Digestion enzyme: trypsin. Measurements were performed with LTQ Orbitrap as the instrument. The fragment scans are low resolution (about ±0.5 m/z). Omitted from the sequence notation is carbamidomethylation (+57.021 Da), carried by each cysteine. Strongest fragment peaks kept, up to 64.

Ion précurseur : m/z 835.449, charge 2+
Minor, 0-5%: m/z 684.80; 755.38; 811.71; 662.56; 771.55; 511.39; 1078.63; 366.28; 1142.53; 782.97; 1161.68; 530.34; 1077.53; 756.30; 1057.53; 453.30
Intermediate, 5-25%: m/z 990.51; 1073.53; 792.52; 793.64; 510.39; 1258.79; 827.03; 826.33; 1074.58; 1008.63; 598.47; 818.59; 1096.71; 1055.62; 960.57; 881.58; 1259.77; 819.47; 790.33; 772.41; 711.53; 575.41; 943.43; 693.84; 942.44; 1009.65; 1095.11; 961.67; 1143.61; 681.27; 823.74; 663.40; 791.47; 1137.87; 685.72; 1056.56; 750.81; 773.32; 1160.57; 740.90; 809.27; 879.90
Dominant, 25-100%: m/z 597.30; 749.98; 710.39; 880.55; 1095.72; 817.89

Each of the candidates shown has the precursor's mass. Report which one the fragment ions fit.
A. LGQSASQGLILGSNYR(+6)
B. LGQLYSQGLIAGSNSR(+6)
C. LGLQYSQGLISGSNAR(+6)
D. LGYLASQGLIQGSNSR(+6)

Answer: C

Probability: 99%
Assignments: {"y6": 597.30, "y7": 710.39, "y9": 880.55, "y11": 1095.72, "y10-H2O": 990.51, "b10": 1073.53, "y5": 510.39, "y12": 1258.79, "p-H2O++": 826.33, "b10 M+1": 1074.58, "y10": 1008.63, "y6 M+1": 598.47, "y11 M+1": 1096.71, "b10-H2O": 1055.62, "b9": 960.57, "y9 M+1": 881.58, "y12 M+1": 1259.77, "b7": 790.33, "b7-H2O": 772.41, "y7 M+1": 711.53, "b5": 575.41, "b9-NH3": 943.43, "b9-H2O": 942.44, "y10 M+1": 1009.65, "b9 M+1": 961.67, "b11-NH3": 1143.61, "b7 M+1": 791.47, "b11": 1160.57, "b6": 662.56, "y5 M+1": 511.39, "y11-NH3": 1078.63, "y3": 366.28, "b11-H2O": 1142.53, "b11 M+1": 1161.68, "y11-H2O": 1077.53, "y4": 453.30}